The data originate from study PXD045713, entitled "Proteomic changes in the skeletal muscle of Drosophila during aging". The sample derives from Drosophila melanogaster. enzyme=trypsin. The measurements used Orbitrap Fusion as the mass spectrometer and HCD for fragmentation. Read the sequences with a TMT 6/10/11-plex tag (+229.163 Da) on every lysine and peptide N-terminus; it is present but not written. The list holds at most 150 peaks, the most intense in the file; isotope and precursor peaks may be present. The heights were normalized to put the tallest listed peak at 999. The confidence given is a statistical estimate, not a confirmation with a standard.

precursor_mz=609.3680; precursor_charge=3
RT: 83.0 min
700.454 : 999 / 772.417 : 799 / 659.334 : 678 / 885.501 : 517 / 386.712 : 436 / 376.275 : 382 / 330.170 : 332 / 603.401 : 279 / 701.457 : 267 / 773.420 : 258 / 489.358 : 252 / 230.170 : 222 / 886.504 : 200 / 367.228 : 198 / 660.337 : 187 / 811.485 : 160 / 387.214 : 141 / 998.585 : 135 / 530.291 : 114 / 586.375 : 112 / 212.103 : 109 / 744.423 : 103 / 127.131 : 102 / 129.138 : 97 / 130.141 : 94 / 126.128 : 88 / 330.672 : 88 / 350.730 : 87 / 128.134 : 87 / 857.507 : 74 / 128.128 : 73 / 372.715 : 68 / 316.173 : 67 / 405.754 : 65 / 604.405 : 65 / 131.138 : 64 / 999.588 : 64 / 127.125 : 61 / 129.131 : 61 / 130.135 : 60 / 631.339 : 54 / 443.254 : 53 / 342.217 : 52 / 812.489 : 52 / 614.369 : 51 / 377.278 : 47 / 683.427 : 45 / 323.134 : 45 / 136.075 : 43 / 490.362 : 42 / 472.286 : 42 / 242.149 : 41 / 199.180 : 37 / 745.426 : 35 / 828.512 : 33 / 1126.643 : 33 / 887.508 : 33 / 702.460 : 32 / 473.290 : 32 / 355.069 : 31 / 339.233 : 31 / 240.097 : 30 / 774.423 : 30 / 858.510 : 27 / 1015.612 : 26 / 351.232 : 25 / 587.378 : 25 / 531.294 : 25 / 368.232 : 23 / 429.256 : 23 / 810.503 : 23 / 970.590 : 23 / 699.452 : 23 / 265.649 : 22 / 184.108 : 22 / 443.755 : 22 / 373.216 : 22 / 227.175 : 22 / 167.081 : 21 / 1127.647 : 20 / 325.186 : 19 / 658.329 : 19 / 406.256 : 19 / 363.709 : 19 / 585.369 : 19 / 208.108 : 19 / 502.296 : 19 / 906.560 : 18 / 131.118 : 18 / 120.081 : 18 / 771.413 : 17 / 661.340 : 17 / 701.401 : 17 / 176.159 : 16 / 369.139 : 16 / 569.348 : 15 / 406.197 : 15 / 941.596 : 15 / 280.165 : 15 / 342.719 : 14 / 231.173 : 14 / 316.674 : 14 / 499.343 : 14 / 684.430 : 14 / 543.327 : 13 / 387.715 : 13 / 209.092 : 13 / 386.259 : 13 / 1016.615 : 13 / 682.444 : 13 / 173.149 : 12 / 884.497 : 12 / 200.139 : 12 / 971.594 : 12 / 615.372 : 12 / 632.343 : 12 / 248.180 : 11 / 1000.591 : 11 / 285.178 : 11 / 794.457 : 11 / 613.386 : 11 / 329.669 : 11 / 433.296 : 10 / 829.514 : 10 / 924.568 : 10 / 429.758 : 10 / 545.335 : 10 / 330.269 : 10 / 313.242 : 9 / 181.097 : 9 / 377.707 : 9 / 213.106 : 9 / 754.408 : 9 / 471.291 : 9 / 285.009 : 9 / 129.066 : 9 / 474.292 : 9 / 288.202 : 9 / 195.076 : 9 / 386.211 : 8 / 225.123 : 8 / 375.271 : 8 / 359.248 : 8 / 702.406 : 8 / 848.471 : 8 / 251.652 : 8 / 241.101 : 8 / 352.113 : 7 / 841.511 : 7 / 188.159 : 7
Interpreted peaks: y1 (376.275) | y2 (489.358) | y3 (603.401) | y4 (700.454) | y4 2+ (350.730) | y5 (828.512) | y6 (941.596) | b1 (367.228) | b2 (530.291) | b2 2+ (265.649) | b3 (659.334) | b3 2+ (330.170) | b4 (772.417) | b4 2+ (386.712) | b5 (885.501) | b5 2+ (443.254) | b6 (998.585) | b7 (1126.643) | y1-NH3 (359.248) | y3-NH3 (586.375) | y4-H2O (682.444) | y4-NH3 (683.427) | y4-NH3 2+ (342.217) | y5-NH3 (811.485) | y6-NH3 (924.568) | b4-H2O (754.408) | b4-H2O 2+ (377.707) | a1 (339.233) | a2 (502.296) | a3 (631.339) | a4 (744.423) | a5 (857.507) | a6 (970.590) | internal-PN-CO (184.108) | internal-LL-CO (199.180) | internal-PN (212.103) | internal-LL (227.175) | internal-LQ (242.149) | internal-PNL (325.186) | internal-YEL (406.197) | immonium Y (136.075) | intact tag (230.170) | tag reporter (126.128) | tag reporter (127.125) | tag reporter (127.131) | tag reporter (128.128) | tag reporter (128.134) | tag reporter (129.131) | tag reporter (129.138) | tag reporter (130.135) | tag reporter (130.141) | tag reporter (131.138) | internal-PN iso1 (213.106) | intact tag iso1 (231.173) | b3 2+ iso1 (330.672) | y4-NH3 2+ iso1 (342.719) | y4 2+ iso1 (351.232) | b1 iso1 (368.232) | y1 iso1 (377.278) | b4 2+ iso1 (387.214) | b4 2+ iso2 (387.715) | b5 2+ iso1 (443.755) | y2 iso1 (490.362) | b2 iso1 (531.294) | y3-NH3 iso1 (587.378) | y3 iso1 (604.405) | a3 iso1 (632.343) | b3 iso1 (660.337) | b3 iso2 (661.340) | y4-NH3 iso1 (684.430) | y4 iso1 (701.457) | y4 iso2 (702.460) | a4 iso1 (745.426) | b4 iso1 (773.420) | b4 iso2 (774.423) | y5-NH3 iso1 (812.489) | y5 iso1 (829.514) | a5 iso1 (858.510) | b5 iso1 (886.504) | b5 iso2 (887.508) | a6 iso1 (971.594) | b6 iso1 (999.588) | b6 iso2 (1000.591) | b7 iso1 (1127.647)
Top candidate: HYELLLQPNLK - almost certain, 99%
Molecular formula: C80[13C]8H142N18[15N]2O21
Calculated monoisotopic mass: 1825.0867 Da
Mass error: -2.5 ppm